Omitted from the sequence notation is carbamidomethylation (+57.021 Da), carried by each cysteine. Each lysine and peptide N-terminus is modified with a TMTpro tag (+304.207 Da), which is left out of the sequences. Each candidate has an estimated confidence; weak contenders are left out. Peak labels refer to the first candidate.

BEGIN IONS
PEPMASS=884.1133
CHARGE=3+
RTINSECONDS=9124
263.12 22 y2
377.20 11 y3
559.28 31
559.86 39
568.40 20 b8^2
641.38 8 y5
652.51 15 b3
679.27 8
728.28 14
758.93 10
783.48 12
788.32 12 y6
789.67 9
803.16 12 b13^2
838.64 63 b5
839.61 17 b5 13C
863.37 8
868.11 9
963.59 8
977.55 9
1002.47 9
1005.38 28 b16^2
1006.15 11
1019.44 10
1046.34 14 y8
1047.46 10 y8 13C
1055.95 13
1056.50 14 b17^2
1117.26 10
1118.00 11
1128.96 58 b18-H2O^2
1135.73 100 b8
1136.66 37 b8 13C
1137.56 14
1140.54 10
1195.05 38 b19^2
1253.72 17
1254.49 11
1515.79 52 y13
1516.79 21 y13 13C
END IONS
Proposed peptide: YAIGEPTVPSTLAEEFTYNPF (90%)
PTMs: only the fixed ones | Chemical formula: C118[13C]7H181N23[15N]2O38 | Calculated mass: 2649.3175 Da | Error: +0.2 ppm | Bonds covered: 9 of 20 | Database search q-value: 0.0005 | Protein: Hydroxyacylglutathione hydrolase, mitochondrial (Hagh, Q99KB8) | Position in protein: 253-273 | Observed mass: 2649.318 Da | Peptide ends: one end was not made by the enzyme | Residues the ladder does not order: Y1-I3, G4-E5, P6-V8, P9-A13, P20-F21

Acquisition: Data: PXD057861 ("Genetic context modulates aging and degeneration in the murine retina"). Species: Mus musculus. Recorded for this sample: material: retina; mixed conditions: nine mouse strains at 4, 12 and 18 months, both sexes, plus pooled carrier channel. The sample was digested using trypsin. Tandem mass spectra were obtained on Orbitrap Eclipse by means of CID fragmentation. Fragments were measured at unit resolution, so match them within 0.5 m/z.